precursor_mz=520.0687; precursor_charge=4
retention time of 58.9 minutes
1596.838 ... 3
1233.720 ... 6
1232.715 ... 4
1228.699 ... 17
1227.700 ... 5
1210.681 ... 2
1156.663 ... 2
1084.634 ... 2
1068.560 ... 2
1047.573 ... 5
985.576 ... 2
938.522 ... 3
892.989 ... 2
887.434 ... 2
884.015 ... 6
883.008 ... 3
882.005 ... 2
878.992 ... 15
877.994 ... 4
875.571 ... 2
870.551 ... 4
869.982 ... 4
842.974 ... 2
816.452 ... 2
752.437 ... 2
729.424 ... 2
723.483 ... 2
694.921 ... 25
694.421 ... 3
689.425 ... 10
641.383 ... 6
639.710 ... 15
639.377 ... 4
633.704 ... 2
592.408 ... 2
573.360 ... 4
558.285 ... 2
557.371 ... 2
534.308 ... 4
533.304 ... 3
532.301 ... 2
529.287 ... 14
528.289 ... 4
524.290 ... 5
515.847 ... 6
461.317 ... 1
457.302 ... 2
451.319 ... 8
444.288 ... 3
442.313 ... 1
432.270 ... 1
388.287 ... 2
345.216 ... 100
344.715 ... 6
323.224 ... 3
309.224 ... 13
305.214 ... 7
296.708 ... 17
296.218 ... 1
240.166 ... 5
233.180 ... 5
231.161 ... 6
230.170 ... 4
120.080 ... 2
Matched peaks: 451.32 is y1 +K[+304.2071], 442.31 is y2++ +K[+304.2071], 515.85 is y3++ +F, 573.36 is y4++ +D, 694.92 is y7++ +GSV, 752.44 is y8++ +D, 461.32 is b1 +[+304.2071]-R, 231.16 is b1++, 689.43 is b3 +LD, 345.22 is b3++, 1047.57 is b7, 524.29 is b7++, 557.37 is b2-NH3, 729.42 is b4-NH3, 816.45 is b5-NH3, 120.08 is F immonium, 305.21 is cleaved tag
Shortlist:
#1 [+304.2071]-RLDGSVDFK[+304.2071]K[+304.2071]	very strong
Precursor error: -2.7 ppm
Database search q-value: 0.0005
Organism: Homo sapiens
Measured neutral mass: 2076.246 Da
Order taken from the database: G4-V6

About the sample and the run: This one is from Homo sapiens. Digestion: trypsin. Fragment spectra were generated by HCD and measured on Orbitrap Exploris 480.